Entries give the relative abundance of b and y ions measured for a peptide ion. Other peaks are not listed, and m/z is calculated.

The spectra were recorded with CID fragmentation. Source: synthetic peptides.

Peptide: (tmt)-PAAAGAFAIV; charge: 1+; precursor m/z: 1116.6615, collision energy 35
398.260 7 b2
469.297 11 b3
540.334 14 b4
597.356 21 b5
668.393 40 b6
815.461 60 b7
886.498 100 b8
999.582 93 b9

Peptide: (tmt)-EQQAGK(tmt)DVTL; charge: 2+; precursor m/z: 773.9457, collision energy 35
359.213 10 b1
487.271 6 b2
550.827 12 b6++
594.843 1 y9++
608.340 100 b7++
615.330 10 b3
657.875 51 b8++
686.367 26 b4
708.398 48 b9++
743.389 4 b5
804.503 2 y5
861.524 9 y6
932.561 11 y7
1060.620 6 y8
1188.679 6 y9

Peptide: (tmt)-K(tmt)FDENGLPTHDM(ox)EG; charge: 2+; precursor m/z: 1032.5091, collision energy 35
587.428 9 b1
604.203 9 y5
631.861 9 b7++
680.387 3 b8++
705.251 3 y6
730.911 6 b9++
734.497 3 b2
739.299 9 y13++
799.441 14 b10++
802.304 46 y7
849.523 51 b3
856.954 83 b11++
915.388 3 y8
930.472 11 b12++
972.409 9 y9
978.566 14 b4
994.993 20 b13++
1086.452 6 y10
1092.609 9 b5
1149.630 9 b6
1215.495 11 y11
1262.714 100 b7
1460.815 9 b9

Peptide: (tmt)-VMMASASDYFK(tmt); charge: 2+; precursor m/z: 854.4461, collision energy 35
329.239 22 b1
376.276 19 y1
460.279 30 b2
523.344 15 y2
591.320 33 b3
662.357 30 b4
686.407 100 y3
749.389 23 b5
801.434 12 y4
820.426 17 b6
888.466 25 y5
907.458 9 b7
959.504 18 y6
1022.485 79 b8
1046.536 36 y7
1117.573 33 y8
1185.548 12 b9
1248.613 24 y9
1332.617 11 b10
1379.654 40 y10

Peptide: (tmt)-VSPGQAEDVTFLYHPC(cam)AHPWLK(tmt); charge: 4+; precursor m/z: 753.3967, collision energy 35
245.184 1 y2++
327.534 1 y6+++
329.239 9 b1
338.223 3 y3++
376.276 68 y1
386.750 24 y4++
413.229 1 y8+++
416.271 29 b2
455.279 6 y5++
458.915 10 y9+++
489.360 35 y2
490.798 16 y6++
513.323 10 b3
550.964 16 y11+++
570.345 19 b4
599.987 19 y12+++
619.339 100 y8++
633.669 29 y13+++
666.692 26 y14+++
675.439 35 y3
687.869 69 y9++
698.403 38 b5
705.035 19 y15+++
769.441 90 b6
771.728 29 y17+++
772.492 51 y4
779.383 12 b19+++
814.414 12 y18+++
825.942 74 y11++
833.421 10 y19+++
841.409 29 b20+++
865.772 18 y20+++
879.104 49 b21+++
887.454 22 b14++
894.783 47 y21+++
898.483 24 b7
899.477 76 y12++
909.551 21 y5
935.980 12 b15++
950.000 49 y13++
980.588 9 y6
999.535 21 y14++
1013.510 37 b8
1015.996 16 b16++
1051.514 34 b17++
1057.048 15 y15++
1112.578 13 b9
1120.044 66 b18++
1121.569 34 y16++
1140.619 3 y7
1157.088 4 y17++
1168.570 3 b19++
1213.626 7 b10
1237.671 15 y8
1341.670 1 y21++
1360.695 4 b11
1636.842 4 b13

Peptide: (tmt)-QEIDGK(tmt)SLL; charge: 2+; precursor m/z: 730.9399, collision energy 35
358.229 36 b1
487.271 75 b2
487.808 11 y7++
552.329 1 y8++
565.335 18 b6++
600.355 100 b3
608.851 28 b7++
665.393 64 b8++
689.476 4 y4
715.382 72 b4
746.497 69 y5
772.404 2 b5
861.524 13 y6
974.608 18 y7
1103.651 11 y8
1129.662 3 b6

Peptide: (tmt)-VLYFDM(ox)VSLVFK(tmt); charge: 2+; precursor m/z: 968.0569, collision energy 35
329.239 22 b1
376.276 33 y1
442.323 33 b2
523.344 56 y2
605.386 33 b3
622.413 33 y3
735.497 33 y4
752.454 22 b4
822.529 33 y5
867.481 100 b5
921.597 11 y6
1068.632 33 y7
1113.585 11 b7
1183.659 22 y8
1330.728 22 y9
1412.770 33 b10
1493.791 11 y10
1559.838 11 b11
1606.875 22 y11

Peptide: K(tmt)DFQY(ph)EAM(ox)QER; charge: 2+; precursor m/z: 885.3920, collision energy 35
304.162 3 y2
432.220 5 y3
473.292 100 b2
496.228 1 b5++
579.255 5 y4
596.268 2 b7++
620.361 7 b3
650.293 16 y5
669.786 1 b8++
748.419 9 b4
779.335 4 y6
798.336 6 b10++
991.449 5 b5
1022.365 5 y7
1120.491 24 b6
1150.423 1 y8
1191.528 10 b7
1297.492 48 y9
1338.564 5 b8
1412.519 1 y10
1466.622 2 b9
1595.665 8 b10

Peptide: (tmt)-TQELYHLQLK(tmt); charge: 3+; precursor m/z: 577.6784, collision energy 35
331.218 2 b1
365.755 2 y4++
376.276 28 y1
434.284 21 y5++
459.276 1 b2
489.360 39 y2
501.266 100 b6++
515.816 3 y6++
557.808 45 b7++
588.319 10 b3
617.418 56 y3
621.838 48 b8++
636.879 1 y8++
678.380 17 b9++
700.909 2 y9++
701.403 17 b4
730.502 34 y4
864.466 43 b5
867.561 3 y5
1001.525 5 b6

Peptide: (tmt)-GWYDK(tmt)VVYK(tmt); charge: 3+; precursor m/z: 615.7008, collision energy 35
287.192 3 b1
376.276 9 y1
473.271 4 b2
539.339 22 y2
547.871 100 y5++
554.813 16 b5++
604.347 18 b6++
605.384 4 y6++
636.334 3 b3
638.407 14 y3
653.882 16 b7++
686.916 5 y7++
735.413 8 b8++
737.476 6 y4
751.361 53 b4
779.955 4 y8++
1306.756 1 b7

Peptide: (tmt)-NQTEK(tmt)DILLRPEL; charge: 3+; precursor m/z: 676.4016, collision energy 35
344.213 3 b1
358.197 7 y3
472.272 3 b2
514.298 3 y4
530.314 7 b5++
573.319 2 b3
587.827 100 b6++
627.382 7 y5
644.369 20 b7++
663.421 17 y9++
700.911 30 b8++
702.362 10 b4
727.943 3 y10++
740.466 10 y6
757.453 18 b9++
778.466 8 y11++
835.504 10 b10++
842.496 8 y12++
853.551 35 y7
968.578 3 y8

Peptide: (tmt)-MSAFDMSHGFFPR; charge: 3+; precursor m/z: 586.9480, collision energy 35
175.119 2 y1
272.172 6 y2
361.211 2 b1
380.698 55 y6++
419.240 11 y3
424.214 5 y7++
448.243 3 b2
489.734 23 y8++
519.280 22 b3
547.248 4 y9++
566.309 28 y4
568.757 12 b8++
597.268 18 b9++
620.782 1 y10++
623.330 100 y5
656.301 1 y11++
666.348 9 b4
670.802 17 b10++
699.817 3 y12++
744.336 15 b11++
760.389 28 y6
781.375 71 b5
792.862 3 b12++
847.421 14 y7
912.416 17 b6
978.461 2 y8
999.448 31 b7
1093.488 1 y9